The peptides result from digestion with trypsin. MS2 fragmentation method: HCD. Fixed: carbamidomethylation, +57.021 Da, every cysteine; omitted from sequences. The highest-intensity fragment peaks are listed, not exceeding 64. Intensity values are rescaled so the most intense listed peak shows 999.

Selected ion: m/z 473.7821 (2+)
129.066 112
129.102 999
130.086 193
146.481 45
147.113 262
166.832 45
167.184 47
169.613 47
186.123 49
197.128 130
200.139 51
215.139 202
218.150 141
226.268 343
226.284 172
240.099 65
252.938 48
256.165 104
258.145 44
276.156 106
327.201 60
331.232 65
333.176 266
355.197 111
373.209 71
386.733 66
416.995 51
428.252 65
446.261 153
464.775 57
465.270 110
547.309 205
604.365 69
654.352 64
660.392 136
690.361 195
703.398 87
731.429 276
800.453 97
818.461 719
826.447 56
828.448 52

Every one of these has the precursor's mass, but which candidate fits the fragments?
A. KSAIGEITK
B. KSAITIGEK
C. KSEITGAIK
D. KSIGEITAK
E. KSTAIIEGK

B
The number of matched b and y ions is 6 for A, 9 for B, 5 for C, 6 for D and 6 for E.

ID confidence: very high, 99%
Labelled peaks: 129.102: y1-H2O, 130.086: y1-NH3, 147.113: y1, 197.128: int. IT-H2O, 215.139: int. IT, 258.145: y2-H2O, 276.156: y2, 327.201: b7-H2O(2+), 333.176: y3, 373.209: int. SAIT, 428.252: y4-H2O, 446.261: y4, 464.775: parent-H2O(2+), 465.270: parent-NH3(2+), 547.309: y5, 660.392: y6, 731.429: y7, 800.453: b8, 818.461: y8